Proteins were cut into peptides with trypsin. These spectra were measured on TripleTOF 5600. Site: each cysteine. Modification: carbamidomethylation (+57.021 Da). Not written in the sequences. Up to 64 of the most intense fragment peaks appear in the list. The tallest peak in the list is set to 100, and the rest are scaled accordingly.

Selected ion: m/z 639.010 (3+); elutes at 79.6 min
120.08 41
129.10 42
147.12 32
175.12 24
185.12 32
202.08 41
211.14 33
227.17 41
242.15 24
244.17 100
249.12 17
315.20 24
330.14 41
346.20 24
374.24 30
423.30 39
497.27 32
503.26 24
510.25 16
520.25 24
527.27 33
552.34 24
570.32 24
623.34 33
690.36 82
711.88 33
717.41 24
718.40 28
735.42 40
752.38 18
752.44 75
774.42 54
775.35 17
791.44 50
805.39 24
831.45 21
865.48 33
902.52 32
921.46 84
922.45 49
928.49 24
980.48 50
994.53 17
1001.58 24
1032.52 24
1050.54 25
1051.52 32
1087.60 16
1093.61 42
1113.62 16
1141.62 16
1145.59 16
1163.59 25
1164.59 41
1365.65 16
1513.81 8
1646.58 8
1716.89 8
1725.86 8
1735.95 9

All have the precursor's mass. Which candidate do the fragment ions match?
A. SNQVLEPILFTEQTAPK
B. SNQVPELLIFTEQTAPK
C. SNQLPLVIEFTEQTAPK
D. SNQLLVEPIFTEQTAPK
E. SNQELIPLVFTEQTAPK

The peptide is SNQLPLVIEFTEQTAPK (C). Matched b and y ion counts: 7 for A, 7 for B, 9 for C, 7 for D and 7 for E.

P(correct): 99%
Peak identities:
y1+: 147.12
y2+: 244.17
y3+: 315.20
y8+: 921.46
y10+: 1163.59
b2+: 202.08
b3+: 330.14
b7+: 752.44
b10+: 1141.62
y1-H2O+: 129.10
y10-H2O+: 1145.59
a10+: 1113.62
imm F: 120.08